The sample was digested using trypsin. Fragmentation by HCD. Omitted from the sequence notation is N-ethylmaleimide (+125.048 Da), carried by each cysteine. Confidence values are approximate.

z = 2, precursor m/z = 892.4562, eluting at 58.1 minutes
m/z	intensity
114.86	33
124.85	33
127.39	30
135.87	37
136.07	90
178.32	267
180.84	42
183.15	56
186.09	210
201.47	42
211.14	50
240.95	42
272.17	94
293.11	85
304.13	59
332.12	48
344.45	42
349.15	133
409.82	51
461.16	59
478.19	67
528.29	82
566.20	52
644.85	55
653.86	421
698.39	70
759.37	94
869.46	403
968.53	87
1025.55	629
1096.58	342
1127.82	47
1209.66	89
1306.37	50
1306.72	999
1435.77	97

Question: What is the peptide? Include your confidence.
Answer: ANYEPLAGVGNGLGAQPR
P(correct): 99%

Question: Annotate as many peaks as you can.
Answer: 136.07 imm. Y | 183.15 int. PL-CO | 186.09 b2 | 211.14 int. PL | 272.17 y2 | 293.11 int. YE | 332.12 b3-NH3 | 349.15 b3 | 461.16 b4-NH3 | 478.19 b4 | 528.29 y5 | 653.86 y14++ | 698.39 y7 | 759.37 b7 | 869.46 y9 | 968.53 y10 | 1025.55 y11 | 1096.58 y12 | 1209.66 y13 | 1306.72 y14 | 1435.77 y15

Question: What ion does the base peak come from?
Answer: m/z 1306.72 is labelled y14, which refers to the last 14 residues (PLAGVGNGLGAQPR), charge 1+.

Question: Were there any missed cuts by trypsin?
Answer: Missed sites: 0.

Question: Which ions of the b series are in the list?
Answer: b2, b3, b4 and b7.

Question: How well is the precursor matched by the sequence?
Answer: The calculated value is m/z 892.4579, and the resulting error is -1.9 ppm.